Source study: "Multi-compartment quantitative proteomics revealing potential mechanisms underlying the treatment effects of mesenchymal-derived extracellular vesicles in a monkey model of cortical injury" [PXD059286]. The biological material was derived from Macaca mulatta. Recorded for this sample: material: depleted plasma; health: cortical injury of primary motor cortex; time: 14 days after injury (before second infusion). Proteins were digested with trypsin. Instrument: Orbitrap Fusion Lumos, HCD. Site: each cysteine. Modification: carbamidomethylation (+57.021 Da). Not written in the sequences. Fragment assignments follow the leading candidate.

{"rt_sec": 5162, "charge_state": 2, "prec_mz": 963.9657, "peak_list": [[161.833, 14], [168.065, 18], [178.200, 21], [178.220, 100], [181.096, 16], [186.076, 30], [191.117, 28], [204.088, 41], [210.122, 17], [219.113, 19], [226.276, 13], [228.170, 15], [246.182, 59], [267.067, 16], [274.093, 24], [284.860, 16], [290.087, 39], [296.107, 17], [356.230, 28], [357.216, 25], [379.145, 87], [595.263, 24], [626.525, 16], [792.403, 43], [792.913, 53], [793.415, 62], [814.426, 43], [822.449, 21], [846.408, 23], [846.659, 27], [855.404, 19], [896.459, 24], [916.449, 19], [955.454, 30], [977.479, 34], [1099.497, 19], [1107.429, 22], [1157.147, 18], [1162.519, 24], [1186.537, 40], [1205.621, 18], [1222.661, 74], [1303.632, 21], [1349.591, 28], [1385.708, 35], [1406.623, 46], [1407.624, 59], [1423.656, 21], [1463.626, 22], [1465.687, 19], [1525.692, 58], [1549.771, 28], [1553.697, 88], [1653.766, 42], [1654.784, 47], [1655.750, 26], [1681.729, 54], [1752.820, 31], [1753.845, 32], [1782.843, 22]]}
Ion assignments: 246.182 y(2) | 1222.661 y(10) | 219.113 b(2) | 379.145 b(3) | 1186.537 b(9) | 1349.591 b(10) | 1406.623 b(11) | 1553.697 b(12) | 228.170 y(2)-18 | 356.230 y(3)-18 | 357.216 y(3)-17 | 1205.621 y(10)-17 | 846.408 y(13)-17^2 | 191.117 a(2) | 1525.692 a(12) | 955.454 precursor-17^2 | 1407.624 b(11) M+1
Possible peptides:
1) FACYYPRVEYGFQVK	99%
Modifications: only the fixed ones
Elemental formula: C92H127N21O23S
Theoretical neutral mass: 1925.9134 Da
Cleavages seen: 8 of 14
Observed mass: 1925.917 Da
Residues the ladder does not order: F1-A2, P6-E9, V14-K15